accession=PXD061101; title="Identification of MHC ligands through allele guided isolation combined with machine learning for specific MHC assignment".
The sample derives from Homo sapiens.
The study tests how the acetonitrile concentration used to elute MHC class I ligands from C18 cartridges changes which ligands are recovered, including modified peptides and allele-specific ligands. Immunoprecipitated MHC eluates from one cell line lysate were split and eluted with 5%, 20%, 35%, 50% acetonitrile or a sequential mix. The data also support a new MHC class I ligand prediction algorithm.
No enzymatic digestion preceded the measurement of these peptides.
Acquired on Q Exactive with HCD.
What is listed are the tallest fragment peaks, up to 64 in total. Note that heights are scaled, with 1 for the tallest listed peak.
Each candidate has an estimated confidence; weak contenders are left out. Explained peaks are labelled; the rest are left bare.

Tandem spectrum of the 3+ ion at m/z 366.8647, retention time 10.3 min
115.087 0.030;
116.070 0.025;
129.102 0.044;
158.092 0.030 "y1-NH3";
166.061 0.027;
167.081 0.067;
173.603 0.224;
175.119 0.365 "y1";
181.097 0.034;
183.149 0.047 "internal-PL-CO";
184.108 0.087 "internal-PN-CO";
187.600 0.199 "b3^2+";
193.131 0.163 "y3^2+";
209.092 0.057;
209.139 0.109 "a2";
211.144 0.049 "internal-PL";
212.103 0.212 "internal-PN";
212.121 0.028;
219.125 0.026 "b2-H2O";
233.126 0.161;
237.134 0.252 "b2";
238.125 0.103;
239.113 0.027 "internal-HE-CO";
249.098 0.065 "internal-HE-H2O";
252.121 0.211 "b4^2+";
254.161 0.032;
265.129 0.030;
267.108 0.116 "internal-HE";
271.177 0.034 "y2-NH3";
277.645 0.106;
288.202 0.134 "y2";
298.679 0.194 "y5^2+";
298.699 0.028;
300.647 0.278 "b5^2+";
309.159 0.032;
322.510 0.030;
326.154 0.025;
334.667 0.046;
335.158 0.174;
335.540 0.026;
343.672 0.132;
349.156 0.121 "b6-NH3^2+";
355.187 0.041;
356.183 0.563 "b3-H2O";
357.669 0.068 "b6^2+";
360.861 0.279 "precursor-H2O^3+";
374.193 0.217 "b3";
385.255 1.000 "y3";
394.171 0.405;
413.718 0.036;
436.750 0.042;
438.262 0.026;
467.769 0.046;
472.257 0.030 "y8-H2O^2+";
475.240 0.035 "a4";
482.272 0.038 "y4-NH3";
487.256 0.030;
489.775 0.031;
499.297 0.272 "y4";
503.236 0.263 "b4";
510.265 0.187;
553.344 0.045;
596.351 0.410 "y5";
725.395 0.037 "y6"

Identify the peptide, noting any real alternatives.
HVHEPNPLR, very high, 99%